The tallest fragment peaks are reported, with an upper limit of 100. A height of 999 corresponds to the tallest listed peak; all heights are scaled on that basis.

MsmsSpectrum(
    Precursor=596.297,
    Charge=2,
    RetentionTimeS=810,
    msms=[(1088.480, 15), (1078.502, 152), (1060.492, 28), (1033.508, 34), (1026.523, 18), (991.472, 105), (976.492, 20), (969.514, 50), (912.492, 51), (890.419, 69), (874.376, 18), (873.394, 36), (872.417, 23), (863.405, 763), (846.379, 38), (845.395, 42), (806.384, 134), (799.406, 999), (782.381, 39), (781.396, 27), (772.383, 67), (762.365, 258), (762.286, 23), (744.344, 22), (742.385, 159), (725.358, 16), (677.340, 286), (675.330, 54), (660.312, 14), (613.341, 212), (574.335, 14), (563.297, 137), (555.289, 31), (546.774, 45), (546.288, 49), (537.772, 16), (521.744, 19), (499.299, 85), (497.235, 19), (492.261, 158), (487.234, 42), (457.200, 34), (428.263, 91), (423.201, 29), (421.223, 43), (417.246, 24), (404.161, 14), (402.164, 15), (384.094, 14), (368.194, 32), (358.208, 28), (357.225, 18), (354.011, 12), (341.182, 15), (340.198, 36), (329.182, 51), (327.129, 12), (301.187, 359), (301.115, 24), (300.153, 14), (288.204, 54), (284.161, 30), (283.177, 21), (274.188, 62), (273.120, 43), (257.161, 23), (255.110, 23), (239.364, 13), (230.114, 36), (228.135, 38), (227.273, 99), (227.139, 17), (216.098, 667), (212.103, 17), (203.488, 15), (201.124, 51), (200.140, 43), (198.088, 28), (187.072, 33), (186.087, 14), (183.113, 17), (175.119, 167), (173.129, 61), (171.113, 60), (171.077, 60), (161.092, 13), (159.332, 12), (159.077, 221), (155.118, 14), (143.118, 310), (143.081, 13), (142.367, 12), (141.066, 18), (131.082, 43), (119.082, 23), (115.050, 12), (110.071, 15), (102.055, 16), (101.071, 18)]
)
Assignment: TGGIGENAAM[+15.9949]VR [99%]
Mods: oxidation on M10
Elemental formula: C47H82N16O18S
Monoisotopic mass: 1190.5714 Da
Neutral mass: 1190.579 Da
Cleavage: one end was not made by the enzyme
Residues whose order the peaks leave open: T1-G2
Identified fragments:
102.055 → imm(E)
131.082 → a2
141.066 → b2-H2O
159.077 → b2
175.119 → y1
198.088 → b3-H2O
216.098 → b3
228.135 → int. GGI
257.161 → y2-NH3
274.188 → y2
300.153 → int. IGE
301.115 → int. GEN
301.187 → a4
329.182 → b4
357.225 → y3-CH4SO
368.194 → b5-H2O
404.161 → int. NAAM[+15.9949]
421.223 → y3
423.201 → y8-H2O 2+
428.263 → y4-CH4SO
492.261 → y4
497.235 → b6-H2O
499.299 → y5-CH4SO
563.297 → y5
613.341 → y6-CH4SO
660.312 → y6-NH3
677.340 → y6
742.385 → y7-CH4SO
799.406 → y8-CH4SO
806.384 → y7
845.395 → y8-H2O
846.379 → y8-NH3
863.405 → y8
912.492 → y9-CH4SO
969.514 → y10-CH4SO
976.492 → y9
1033.508 → y10

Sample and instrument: Peptides were generated by digestion with trypsin. Acquired with HCD fragmentation.